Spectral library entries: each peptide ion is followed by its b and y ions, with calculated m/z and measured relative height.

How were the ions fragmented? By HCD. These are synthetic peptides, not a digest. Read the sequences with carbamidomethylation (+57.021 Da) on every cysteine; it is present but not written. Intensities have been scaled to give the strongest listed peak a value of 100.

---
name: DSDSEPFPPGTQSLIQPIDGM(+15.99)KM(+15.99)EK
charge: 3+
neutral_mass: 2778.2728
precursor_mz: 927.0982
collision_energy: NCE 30
mz_array: [1321.649,1208.565,1123.563,1080.506,1075.037,1001.503,952.976,904.450,870.370,778.289,755.343,631.221,551.286,540.757,534.168,423.191,405.125,378.175,318.093,203.066,147.113]
intensity_array: [3,2,17,17,2,100,8,4,8,5,12,2,2,7,12,4,13,1,13,17,3]
ion: ["y11","y10","y20++","y9","y19++","y18++","y17++","y16++","y7","b7","y6","b6","y4","y9++","b5","y3","b4","y6++","b3","b2","y1"]

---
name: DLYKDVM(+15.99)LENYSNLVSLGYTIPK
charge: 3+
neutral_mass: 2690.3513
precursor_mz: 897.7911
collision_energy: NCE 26
mz_array: [1291.726,1237.577,1123.534,977.567,881.407,878.498,857.903,801.361,791.466,734.372,700.824,678.382,619.292,441.207,244.166,229.118,147.113]
intensity_array: [40,36,20,91,39,87,100,12,17,15,42,40,12,12,95,13,21]
ion: ["y12","b10","b9","y9","b7","y8","b14++","b13++","y7","b6","b11++","y6","b10++","b7++","y2","b2","y1"]

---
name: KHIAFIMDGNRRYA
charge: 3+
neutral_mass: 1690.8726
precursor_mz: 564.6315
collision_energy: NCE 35
mz_array: [782.396,736.385,713.867,679.363,657.325,621.806,597.351,565.320,548.272,450.282,426.210,409.219,379.245,368.696,266.161]
intensity_array: [31,11,100,3,97,27,2,10,5,2,2,3,5,71,9]
ion: ["y13++","y6","y12++","y5","y11++","y10++","b5","y4","y9++","b4","y7++","y3","b3","y6++","b2"]

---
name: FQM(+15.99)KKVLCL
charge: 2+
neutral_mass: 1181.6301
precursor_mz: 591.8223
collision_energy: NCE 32
mz_array: [907.510,891.512,760.475,632.380,526.275,446.260,405.217,292.133,276.136,276.134]
intensity_array: [46,34,35,18,26,14,18,100,87,87]
ion: ["y7","b7","y6","y5","b8++","b7++","y3","y2","b4++","b2"]